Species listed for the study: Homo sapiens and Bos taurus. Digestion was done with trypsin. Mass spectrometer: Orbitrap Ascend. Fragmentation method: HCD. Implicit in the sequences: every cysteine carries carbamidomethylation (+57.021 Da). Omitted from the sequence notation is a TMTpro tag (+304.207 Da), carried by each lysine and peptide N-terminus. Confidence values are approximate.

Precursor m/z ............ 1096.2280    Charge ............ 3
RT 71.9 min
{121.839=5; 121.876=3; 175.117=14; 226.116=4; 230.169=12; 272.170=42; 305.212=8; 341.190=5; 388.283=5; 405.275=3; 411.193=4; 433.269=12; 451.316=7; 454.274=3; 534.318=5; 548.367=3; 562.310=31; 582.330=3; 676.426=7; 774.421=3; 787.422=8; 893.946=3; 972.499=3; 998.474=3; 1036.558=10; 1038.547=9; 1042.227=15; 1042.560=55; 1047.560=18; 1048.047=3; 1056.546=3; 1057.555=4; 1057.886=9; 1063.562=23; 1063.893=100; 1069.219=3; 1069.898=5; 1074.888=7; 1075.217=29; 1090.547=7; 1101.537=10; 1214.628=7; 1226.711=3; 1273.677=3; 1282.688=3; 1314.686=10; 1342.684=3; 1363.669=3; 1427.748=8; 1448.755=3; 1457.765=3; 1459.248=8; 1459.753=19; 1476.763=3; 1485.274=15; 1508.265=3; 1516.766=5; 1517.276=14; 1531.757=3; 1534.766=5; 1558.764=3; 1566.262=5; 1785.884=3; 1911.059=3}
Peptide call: QEPQGQEIQSENLIM[Oxidation]EKQLS[Phospho]PR
Posterior probability: 0.45
Close rivals: QEPQGQEIQSENIIM[Oxidation]EKQLS[Phospho]PR, probability 0.45
Annotated peaks (top candidate):
175.117 y1
272.170 y2
305.212 tag ion
341.190 y3-98
405.275 a1
411.193 int PQGQ
433.269 b1
454.274 y4-98
534.318 a2
562.310 b2
582.330 y5-98
787.422 b4
972.499 b6
1063.562 precursor-98^3
1074.888 precursor-64^3
1090.547 precursor-17^3
1101.537 b7
1214.628 b8
1314.686 a9
1342.684 b9
1459.248 b20-98^2
1459.753 b20-98^2 M+1
1508.265 b20^2
1558.764 b11
1785.884 b13